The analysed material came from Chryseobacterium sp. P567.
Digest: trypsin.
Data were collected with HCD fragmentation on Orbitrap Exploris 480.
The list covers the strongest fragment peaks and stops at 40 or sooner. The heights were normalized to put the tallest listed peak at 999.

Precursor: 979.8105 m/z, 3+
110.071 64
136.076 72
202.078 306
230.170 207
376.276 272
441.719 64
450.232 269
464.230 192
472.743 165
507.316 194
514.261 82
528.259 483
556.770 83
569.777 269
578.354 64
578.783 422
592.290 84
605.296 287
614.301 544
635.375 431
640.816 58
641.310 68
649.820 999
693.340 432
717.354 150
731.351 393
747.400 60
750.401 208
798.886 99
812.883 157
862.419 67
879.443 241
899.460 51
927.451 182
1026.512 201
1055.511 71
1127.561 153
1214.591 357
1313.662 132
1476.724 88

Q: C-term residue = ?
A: K, that is, lysine.

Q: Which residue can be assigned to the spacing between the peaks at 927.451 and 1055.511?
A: Here the gap is 128.060, a match for glutamine (Q) with its residue mass of 128.059.

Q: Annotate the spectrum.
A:
y1: 376.276
y2: 507.316
y3: 578.354
y4: 635.375
y5: 750.401
y6: 879.443
y7: 1026.512
y8: 1127.561
y9: 1214.591
y10: 1313.662
y11: 1476.724
b4: 693.340
b6: 927.451
b6 2+: 464.230
b7: 1055.511
b7 2+: 528.259
b8 2+: 578.783
b9 2+: 614.301
b10 2+: 649.820
b11 2+: 731.351
b12 2+: 812.883
b13 2+: 862.419
b8-H2O 2+: 569.777
b9-H2O 2+: 605.296
b10-H2O 2+: 640.816
b10-NH3 2+: 641.310
a6: 899.460
imm H: 110.071
imm Y: 136.076
cleaved tag: 230.170

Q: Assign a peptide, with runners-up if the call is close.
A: [TMT6plex]-YGENPHQTAAYYVSTFEN[Deamidated]GAMK[TMT6plex]
ID confidence: 0.99
Alternative assignments: none

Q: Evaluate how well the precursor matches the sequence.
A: The calculated m/z is 979.8092, so the error is +1.4 ppm.

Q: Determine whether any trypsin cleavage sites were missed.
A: Count: 0.

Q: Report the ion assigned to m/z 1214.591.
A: That's y9 at m/z 1214.591, in other words the last 9 residues (STFENGAMK), charge 1+.